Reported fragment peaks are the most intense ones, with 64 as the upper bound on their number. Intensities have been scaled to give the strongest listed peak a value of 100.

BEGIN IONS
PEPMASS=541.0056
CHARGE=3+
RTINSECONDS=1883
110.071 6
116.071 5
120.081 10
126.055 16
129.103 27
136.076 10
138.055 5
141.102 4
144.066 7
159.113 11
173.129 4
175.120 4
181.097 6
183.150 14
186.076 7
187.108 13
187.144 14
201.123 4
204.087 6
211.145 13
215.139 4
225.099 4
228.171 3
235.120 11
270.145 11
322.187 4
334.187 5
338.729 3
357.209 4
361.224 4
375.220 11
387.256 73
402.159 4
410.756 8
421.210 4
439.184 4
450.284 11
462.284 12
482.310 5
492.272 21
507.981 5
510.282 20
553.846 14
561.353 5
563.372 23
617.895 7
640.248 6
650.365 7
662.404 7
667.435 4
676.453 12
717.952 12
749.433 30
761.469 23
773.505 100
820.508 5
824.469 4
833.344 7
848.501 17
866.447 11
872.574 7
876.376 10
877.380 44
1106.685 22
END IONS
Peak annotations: immonium H = 110.071, immonium F = 120.081, a2 = 159.113, internal-TV-CO = 173.129, y1 = 175.120, internal-PL-CO = 183.150, b2 = 187.108, internal-TV = 201.123, internal-PL = 211.145, internal-VK = 228.171, internal-PH = 235.120, b3-H2O = 270.145, y2 = 322.187, internal-PHV = 334.187, y5++ = 338.729, b7++ = 375.220, y6++ = 387.256, y3 = 450.284, internal-VKPH = 462.284, y13+++ = 507.981, y9++ = 553.846, y4 = 563.372, y10++ = 617.895, y11++ = 667.435, y5 = 676.453, y12++ = 717.952, b7 = 749.433, y13++ = 761.469, y6 = 773.505, a8 = 820.508, b8 = 848.501, y7 = 872.574, y9 = 1106.685
Proposed peptides:
- VSTVKPHVPLIKFR (confidence 99%)
Modifications: none
Molecular formula: C77H129N21O17
Monoisotopic mass: 1619.9875 Da
Mass error: +4.6 ppm
Share of listed intensity explained: 63%
Bond coverage: 12 of 13
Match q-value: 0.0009
Protein: Uncharacterized protein LOC113468189 (LOC113468189, A0A3Q0IWZ0)
Protein positions: 10-23
Organism: Diaphorina citri

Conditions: The sample comes from Diaphorina citri. Keep in mind that nobody digested this sample with a protease before measuring it. Source instrument: Orbitrap Fusion Lumos.